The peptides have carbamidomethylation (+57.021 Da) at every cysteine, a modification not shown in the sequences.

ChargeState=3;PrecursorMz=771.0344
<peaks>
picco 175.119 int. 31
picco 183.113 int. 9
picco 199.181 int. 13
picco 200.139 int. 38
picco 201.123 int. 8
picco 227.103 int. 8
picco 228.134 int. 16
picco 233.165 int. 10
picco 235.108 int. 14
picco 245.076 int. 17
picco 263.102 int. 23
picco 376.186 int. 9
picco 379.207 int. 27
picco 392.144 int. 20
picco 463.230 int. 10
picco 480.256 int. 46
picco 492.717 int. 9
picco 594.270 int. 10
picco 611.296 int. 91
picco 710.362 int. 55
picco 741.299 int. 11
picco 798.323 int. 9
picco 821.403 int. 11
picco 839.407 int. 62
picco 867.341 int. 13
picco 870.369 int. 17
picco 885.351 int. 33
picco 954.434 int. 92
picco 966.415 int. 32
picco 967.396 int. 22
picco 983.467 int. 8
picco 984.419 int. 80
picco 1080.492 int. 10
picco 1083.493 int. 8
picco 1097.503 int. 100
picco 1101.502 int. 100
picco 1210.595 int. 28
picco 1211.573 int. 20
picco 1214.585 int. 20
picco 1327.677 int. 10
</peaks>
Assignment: NLCSEHGSVLIFDEVMTGFR
ID confidence: 99%
Other possibilities: none close
Mods: only the fixed ones
Formula: C100H155N27O32S2
Precursor mass error: +1.8 ppm
Bond coverage: 14 of 19
Protein match: Glutamate-1-semialdehyde 2,1-aminomutase (hemL, Q1LQM3)
Location: 230-249
Taxon: Cupriavidus metallidurans
Order taken from the database: N1-L2, C3-H6, G18-F19
Assignments: 175.119 (y_1), 200.139 (a_2), 228.134 (b_2), 235.108 (int. FD-CO), 245.076 (int. DE), 263.102 (int. FD), 376.186 (int. IFD), 379.207 (y_3), 392.144 (int. FDE), 463.230 (y_4-NH3), 480.256 (y_4), 492.717 (b_9^2), 594.270 (y_5-NH3), 611.296 (y_5), 710.362 (y_6), 741.299 (b_6), 798.323 (b_7), 821.403 (y_7-H2O), 839.407 (y_7), 867.341 (b_8-H2O), 885.351 (b_8), 954.434 (y_8), 966.415 (b_9-H2O), 967.396 (b_9-NH3), 984.419 (b_9), 1083.493 (y_9-H2O), 1097.503 (b_10), 1101.502 (y_9), 1210.595 (b_11), 1214.585 (y_10), 1327.677 (y_11)

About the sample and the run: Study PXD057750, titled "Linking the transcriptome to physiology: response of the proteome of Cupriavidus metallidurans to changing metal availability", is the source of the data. The sample is from Cupriavidus metallidurans CH34. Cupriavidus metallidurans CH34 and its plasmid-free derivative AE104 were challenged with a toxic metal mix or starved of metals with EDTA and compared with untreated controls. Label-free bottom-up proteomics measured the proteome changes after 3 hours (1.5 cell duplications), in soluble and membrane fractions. Digestion enzyme: trypsin. Peptides were fragmented with HCD and the spectra were recorded on Orbitrap Exploris 480.